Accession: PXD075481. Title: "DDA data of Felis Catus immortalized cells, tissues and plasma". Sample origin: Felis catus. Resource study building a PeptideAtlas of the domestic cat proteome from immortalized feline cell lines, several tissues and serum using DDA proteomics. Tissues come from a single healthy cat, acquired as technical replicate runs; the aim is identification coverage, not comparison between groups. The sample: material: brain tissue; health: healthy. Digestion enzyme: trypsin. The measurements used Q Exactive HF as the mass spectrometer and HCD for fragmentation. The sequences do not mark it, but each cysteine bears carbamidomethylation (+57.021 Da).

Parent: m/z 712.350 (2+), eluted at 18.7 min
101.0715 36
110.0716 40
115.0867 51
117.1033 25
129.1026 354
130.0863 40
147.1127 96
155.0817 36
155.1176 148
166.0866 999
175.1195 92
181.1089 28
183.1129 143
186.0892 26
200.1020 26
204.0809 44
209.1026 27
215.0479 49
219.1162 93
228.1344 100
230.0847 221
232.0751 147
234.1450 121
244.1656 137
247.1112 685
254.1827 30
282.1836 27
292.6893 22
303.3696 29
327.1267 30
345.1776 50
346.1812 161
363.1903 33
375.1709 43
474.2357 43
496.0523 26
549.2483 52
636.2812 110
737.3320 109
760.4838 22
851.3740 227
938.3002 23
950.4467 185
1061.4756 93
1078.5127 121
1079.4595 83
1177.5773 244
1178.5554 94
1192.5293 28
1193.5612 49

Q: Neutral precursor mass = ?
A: 1422.685 Da, which is the difference m/z − 1.00728 multiplied by 2.

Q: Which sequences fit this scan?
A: VM[+15.9949]VQVNTSGEESK (99%)

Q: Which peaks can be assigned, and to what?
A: 101.07 Q immonium | 129.10 y1-H2O | 130.09 y1-NH3 | 147.11 y1 | 183.11 b2-CH4SO | 219.12 a2 | 228.13 int. VQ | 234.15 y2 | 247.11 b2 | 282.18 b3-CH4SO | 345.18 y3-H2O | 346.18 b3 | 363.19 y3 | 375.17 int. M[+15.9949]VQ | 474.24 b4 | 549.25 y5 | 636.28 y6 | 737.33 y7 | 851.37 y8 | 950.45 y9 | 1061.48 b10 | 1078.51 y10 | 1177.58 y11

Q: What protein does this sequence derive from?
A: Pyridoxal phosphate homeostasis protein (PLPBP, A0ABI7ZY91), residues 206 to 218.

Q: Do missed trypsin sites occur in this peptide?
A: None.